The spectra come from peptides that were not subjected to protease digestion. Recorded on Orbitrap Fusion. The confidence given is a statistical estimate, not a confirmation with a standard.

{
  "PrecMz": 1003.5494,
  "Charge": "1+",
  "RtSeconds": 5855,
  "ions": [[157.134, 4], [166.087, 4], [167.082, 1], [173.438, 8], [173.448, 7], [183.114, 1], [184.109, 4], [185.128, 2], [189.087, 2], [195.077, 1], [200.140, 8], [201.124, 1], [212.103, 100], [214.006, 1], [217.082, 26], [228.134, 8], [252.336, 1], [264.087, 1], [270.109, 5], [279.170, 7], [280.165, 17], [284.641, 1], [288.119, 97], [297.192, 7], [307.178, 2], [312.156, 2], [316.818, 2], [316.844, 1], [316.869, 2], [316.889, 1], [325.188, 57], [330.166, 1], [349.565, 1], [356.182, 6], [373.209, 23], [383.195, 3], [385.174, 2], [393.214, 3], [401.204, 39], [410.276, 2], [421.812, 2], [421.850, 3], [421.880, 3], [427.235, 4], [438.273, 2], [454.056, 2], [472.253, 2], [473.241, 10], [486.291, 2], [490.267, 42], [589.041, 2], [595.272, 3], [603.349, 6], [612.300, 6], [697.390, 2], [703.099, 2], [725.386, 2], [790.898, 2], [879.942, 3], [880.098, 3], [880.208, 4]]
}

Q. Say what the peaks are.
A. 157.134 -> int AI-CO, 166.087 -> y1+, 184.109 -> int PN-CO, 185.128 -> int AI, 189.087 -> a2+, 200.140 -> int NI-CO, 212.103 -> int PN, 217.082 -> b2+, 228.134 -> int NI, 279.170 -> y2+, 288.119 -> b3+, 325.188 -> int IPN, 373.209 -> a4+, 383.195 -> b4-H2O+, 393.214 -> y3+, 401.204 -> b4+, 438.273 -> int IIPN, 472.253 -> y4-H2O+, 473.241 -> y4-NH3+, 490.267 -> y4+, 603.349 -> y5+, 697.390 -> a7+, 725.386 -> b7+

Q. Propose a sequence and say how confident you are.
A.
1. SEAIIPNIF: near certain